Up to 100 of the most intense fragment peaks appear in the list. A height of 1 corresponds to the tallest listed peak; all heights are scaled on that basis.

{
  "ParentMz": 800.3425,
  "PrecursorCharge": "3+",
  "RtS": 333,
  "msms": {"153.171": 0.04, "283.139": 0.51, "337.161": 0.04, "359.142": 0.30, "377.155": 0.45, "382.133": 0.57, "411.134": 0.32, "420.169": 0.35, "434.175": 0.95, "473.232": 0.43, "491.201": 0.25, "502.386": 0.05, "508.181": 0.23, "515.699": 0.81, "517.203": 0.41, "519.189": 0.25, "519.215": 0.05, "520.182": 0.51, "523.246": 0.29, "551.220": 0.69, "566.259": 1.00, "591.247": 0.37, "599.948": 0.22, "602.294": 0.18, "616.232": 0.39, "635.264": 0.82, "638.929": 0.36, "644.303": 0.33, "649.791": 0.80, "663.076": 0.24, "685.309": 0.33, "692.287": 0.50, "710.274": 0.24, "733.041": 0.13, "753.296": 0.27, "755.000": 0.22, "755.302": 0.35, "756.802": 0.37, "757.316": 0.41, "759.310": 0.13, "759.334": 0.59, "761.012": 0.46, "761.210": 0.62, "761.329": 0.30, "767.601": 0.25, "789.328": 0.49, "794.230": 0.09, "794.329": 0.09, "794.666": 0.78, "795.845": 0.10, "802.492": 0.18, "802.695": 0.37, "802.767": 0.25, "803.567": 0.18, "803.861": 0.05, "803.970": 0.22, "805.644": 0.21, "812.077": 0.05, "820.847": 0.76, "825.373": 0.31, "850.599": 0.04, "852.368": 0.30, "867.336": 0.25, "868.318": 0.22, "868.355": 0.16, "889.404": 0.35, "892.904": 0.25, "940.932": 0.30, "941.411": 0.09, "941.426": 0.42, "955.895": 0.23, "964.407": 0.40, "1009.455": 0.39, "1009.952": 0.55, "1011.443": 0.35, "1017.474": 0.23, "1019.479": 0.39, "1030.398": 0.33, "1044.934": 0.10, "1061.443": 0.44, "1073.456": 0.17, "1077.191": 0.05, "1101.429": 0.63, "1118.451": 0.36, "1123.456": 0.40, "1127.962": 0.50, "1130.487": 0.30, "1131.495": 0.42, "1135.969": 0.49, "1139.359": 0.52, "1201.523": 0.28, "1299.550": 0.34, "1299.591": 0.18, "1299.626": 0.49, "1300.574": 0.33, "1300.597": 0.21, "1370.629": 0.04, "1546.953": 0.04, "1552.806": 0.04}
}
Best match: no peptide assigned
Observed mass: 2398.006 Da

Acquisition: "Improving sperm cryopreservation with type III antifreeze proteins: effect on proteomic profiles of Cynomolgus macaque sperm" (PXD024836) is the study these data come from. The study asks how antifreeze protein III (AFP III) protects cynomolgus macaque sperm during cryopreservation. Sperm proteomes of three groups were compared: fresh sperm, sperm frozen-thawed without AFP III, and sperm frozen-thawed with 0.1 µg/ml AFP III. Recorded for this sample: organism: Macaca fascicularis; material: sperm. Proteolytic enzyme: trypsin. The spectra were recorded on timsTOF Pro.